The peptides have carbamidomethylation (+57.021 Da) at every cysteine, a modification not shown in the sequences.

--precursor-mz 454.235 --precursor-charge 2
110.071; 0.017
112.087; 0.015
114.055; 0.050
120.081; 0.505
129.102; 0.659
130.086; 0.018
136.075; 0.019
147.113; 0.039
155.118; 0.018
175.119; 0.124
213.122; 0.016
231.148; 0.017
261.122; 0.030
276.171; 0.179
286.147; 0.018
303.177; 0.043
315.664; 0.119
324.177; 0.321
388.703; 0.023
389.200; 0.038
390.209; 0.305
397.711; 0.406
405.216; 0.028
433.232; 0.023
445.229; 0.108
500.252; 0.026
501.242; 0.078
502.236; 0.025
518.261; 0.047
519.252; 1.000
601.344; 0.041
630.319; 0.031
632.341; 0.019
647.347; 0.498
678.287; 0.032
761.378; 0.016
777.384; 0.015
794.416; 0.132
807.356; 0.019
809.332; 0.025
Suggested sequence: [Acetyl]-AFKESQR (0.90)
Modified residues: acetylation on the N-terminus
Calculated mass: 906.4559 Da
Share of listed intensity explained: 80%
Cleavages seen: 6 of 6
Order not fixed by the main ion series: none
Explained peaks: y1 = 175.119; y2 = 303.177; y3 = 390.209; y4 = 519.252; y5 = 647.347; y5++ = 324.177; y6 = 794.416; y6++ = 397.711; b1 = 114.055; b2 = 261.122; b4 = 518.261; y2-NH3 = 286.147; y4-H2O = 501.242; y5-NH3 = 630.319; y5-NH3++ = 315.664; y6-NH3 = 777.384; y6-H2O++ = 388.703; y6-NH3++ = 389.200; b4-H2O = 500.252; parent-H2O++ = 445.229; internal-FK = 276.171; internal-FKE = 405.216; immonium R-NH3 = 112.087; immonium F = 120.081

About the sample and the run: Conditions of this sample: run type: standard; material: synthetic tryptic peptide pool. Tandem mass spectra were obtained on Orbitrap Fusion ETD by means of HCD fragmentation. Material: synthetic peptides.